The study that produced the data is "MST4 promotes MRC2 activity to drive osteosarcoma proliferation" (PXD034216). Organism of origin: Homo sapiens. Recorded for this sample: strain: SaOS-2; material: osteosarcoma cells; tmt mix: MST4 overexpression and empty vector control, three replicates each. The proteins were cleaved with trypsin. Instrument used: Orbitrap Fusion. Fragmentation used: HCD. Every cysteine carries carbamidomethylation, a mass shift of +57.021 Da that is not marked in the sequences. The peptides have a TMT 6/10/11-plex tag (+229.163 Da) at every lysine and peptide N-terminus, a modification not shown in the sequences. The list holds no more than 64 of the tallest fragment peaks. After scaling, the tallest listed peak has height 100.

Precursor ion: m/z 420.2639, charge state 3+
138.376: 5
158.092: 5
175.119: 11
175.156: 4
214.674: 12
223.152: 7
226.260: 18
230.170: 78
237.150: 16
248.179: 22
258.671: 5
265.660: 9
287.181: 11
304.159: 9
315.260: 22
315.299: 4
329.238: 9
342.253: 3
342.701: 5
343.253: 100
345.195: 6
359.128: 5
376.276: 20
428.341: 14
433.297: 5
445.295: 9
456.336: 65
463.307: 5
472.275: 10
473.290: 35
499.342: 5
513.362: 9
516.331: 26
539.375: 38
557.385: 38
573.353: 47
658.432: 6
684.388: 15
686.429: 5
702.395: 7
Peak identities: {"376.276": "y1 +K", "445.295": "y2 +S[Dehydrated]", "223.152": "y2++", "516.331": "y3 +A", "258.671": "y3++", "573.353": "y4 +G", "287.181": "y4++", "702.395": "y5 +E", "343.253": "b1 +L", "456.336": "b2 +I", "557.385": "b3 +T", "686.429": "b4 +E", "684.388": "y5-H2O", "342.701": "y5-H2O++", "539.375": "b3-H2O", "315.260": "a1", "428.341": "a2", "658.432": "a4", "230.170": "intact tag"}
Putative IDs:
1. LITEGAS[Dehydrated]K, 85%
2. another sequence or form, 15%
Error: +0.0 ppm | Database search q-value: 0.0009 | Source protein: Isocitrate dehydrogenase [NAD] subunit alpha, mitochondrial (IDH3A, P50213) | Location: 170-177 | Protein's organism: Homo sapiens | Residues the ladder does not order: none